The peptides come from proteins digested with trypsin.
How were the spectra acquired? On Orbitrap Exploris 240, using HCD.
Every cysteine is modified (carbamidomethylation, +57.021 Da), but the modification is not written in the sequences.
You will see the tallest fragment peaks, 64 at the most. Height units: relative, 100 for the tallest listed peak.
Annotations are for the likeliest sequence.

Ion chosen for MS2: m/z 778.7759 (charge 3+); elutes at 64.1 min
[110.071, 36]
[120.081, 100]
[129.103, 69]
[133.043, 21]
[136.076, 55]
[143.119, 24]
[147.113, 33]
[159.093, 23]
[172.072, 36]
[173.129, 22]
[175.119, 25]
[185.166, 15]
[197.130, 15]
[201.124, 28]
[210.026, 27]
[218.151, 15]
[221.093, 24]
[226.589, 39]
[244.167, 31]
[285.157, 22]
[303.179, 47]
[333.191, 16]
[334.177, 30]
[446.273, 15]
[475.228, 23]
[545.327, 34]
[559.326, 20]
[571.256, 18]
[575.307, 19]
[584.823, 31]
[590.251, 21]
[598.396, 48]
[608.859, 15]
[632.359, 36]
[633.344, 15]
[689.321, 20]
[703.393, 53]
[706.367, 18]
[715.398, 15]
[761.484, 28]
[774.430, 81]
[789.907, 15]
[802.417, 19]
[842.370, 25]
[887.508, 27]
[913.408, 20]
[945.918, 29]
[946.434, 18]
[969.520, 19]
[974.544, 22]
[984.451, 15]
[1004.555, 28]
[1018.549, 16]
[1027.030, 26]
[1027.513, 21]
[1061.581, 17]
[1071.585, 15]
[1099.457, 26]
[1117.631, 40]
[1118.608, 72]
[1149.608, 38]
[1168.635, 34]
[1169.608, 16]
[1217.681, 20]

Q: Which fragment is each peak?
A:
175.119 y(1) +R
333.191 y(3) +TG
446.273 y(4) +I
632.359 y(5) +W
703.393 y(6) +A
774.430 y(7) +A
887.508 y(8) +L
974.544 y(9) +S
1061.581 y(10) +S
1118.608 y(11) +G
1217.681 y(12) +V
303.179 b(5)++
1004.555 b(10)
1117.631 b(11) +I
559.326 b(11)++
608.859 b(12)++ +V
715.398 b(15)-H2O++
1071.585 b(22)-H2O++
110.071 imm. H
159.093 imm. W

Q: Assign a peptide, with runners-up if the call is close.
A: {"LKEPHAAISGIVGSSLAAWITGR": "98%"}